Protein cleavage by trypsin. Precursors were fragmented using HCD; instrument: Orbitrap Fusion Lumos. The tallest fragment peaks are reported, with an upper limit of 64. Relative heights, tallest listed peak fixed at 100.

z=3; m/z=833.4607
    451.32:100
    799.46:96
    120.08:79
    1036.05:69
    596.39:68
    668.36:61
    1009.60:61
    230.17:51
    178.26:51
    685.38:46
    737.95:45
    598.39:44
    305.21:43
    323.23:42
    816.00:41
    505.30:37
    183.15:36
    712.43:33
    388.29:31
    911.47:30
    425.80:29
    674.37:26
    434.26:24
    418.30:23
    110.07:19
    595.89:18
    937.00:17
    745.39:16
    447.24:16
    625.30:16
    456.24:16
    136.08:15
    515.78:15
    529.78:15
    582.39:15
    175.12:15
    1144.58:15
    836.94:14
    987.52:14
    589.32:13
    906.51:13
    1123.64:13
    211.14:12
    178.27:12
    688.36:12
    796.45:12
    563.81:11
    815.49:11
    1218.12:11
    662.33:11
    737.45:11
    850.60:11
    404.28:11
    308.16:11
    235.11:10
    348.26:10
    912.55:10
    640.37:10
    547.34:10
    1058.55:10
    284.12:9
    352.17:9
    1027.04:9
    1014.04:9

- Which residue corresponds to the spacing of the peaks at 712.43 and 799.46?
  Measured gap 87.03 versus residue mass 87.03: a match to serine (S).

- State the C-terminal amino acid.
  K = lysine.

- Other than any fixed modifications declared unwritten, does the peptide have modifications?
  Yes - a TMTpro tag on K4 and a TMTpro tag on K16.

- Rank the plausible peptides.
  {"EAYK(tmtpro)DFFGINPISNFK(tmtpro)": "99%"}

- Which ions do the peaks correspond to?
  451.32 (y1 +K(tmtpro)), 598.39 (y2 +F), 712.43 (y3 +N), 799.46 (y4 +S), 912.55 (y5 +I), 1009.60 (y6 +P), 1123.64 (y7 +N), 796.45 (b4), 911.47 (b5 +D), 456.24 (b5++), 1058.55 (b6 +F), 529.78 (b6++), 688.36 (b9++ +FGI), 745.39 (b10++ +N), 447.24 (b5-H2O++), 352.17 (internal-FFG), 120.08 (F immonium), 136.08 (Y immonium), 305.21 (tag ion)

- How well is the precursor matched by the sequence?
  The computed m/z is 833.4574; the error is therefore +4.0 ppm.

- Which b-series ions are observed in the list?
  b4, b5, b6, b9 and b10.

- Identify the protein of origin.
  Sarcalumenin (Srl, Q7TQ48), residues 398 to 413.